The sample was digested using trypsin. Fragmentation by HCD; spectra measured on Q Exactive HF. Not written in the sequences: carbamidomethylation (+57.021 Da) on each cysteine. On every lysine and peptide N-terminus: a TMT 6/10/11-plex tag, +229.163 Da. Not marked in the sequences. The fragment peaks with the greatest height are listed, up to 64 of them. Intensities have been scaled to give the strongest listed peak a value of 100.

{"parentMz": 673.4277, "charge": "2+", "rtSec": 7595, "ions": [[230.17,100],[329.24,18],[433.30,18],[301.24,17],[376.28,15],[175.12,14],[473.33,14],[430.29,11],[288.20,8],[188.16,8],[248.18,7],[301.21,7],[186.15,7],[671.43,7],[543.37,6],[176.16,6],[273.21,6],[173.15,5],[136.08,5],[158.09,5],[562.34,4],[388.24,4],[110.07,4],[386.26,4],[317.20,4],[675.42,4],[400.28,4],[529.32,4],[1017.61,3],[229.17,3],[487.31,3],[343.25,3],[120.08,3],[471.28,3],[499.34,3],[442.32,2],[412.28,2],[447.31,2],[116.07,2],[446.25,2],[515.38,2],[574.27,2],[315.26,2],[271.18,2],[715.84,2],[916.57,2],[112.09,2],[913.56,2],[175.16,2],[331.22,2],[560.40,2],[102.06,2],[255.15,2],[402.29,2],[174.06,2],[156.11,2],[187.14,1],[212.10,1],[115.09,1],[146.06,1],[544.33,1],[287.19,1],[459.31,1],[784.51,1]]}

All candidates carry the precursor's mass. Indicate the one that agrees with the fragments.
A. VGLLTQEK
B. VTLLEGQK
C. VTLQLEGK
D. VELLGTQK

Which one? C, VTLQLEGK.

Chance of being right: 99%
Peak annotations:
  102.06 E immonium
  230.17 whole tag
  301.24 a1
  329.24 b1
  376.28 y1
  402.29 a2
  412.28 b2-H2O
  430.29 b2
  433.30 y2
  515.38 a3
  543.37 b3
  544.33 y3-H2O
  562.34 y3
  671.43 b4
  675.42 y4
  784.51 b5
  913.56 b6
  916.57 y6
  1017.61 y7